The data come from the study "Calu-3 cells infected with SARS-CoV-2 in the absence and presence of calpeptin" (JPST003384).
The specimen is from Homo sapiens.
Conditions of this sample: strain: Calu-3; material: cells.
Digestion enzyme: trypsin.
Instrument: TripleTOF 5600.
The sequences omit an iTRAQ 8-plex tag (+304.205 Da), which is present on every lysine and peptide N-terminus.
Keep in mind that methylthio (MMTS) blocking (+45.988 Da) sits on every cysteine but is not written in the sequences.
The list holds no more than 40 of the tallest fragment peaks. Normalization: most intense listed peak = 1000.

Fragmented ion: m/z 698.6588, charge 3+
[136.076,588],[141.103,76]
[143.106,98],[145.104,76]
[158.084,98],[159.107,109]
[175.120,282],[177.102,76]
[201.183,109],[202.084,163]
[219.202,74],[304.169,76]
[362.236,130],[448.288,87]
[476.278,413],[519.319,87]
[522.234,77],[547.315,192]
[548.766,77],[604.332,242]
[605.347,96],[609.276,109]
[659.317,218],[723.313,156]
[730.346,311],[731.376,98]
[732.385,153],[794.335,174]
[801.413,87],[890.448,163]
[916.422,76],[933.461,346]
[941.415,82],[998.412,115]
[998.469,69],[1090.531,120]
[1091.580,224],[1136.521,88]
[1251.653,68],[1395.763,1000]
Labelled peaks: y1 +R = 175.12 | y4 +AM[Oxidation]E = 522.23 | y5 +S = 609.28 | y6 +N = 723.31 | y7 +A = 794.34 | y8 +F = 941.42 | b1 +G = 362.24 | b2 +N = 476.28 | b3 +A = 547.32 | b4 +G = 604.33 | b5 +Q = 732.39 | b7 +SN = 933.46 | y7-CH4SO = 730.35 | b6-H2O = 801.41 | b9-NH3 = 1136.52 | a2 = 448.29 | a3 = 519.32 | SN internal = 202.08 | imm Y = 136.08
Proposed peptide: GNAGQSNYGFANSAM[Oxidation]ER
P(correct): 0.99
Modified residues: oxidation on M15; Cleavages seen: 12 of 16; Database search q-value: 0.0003; Species: Homo sapiens; Order not fixed by the main ion series: S6-N7, Y8-G9, A14-E16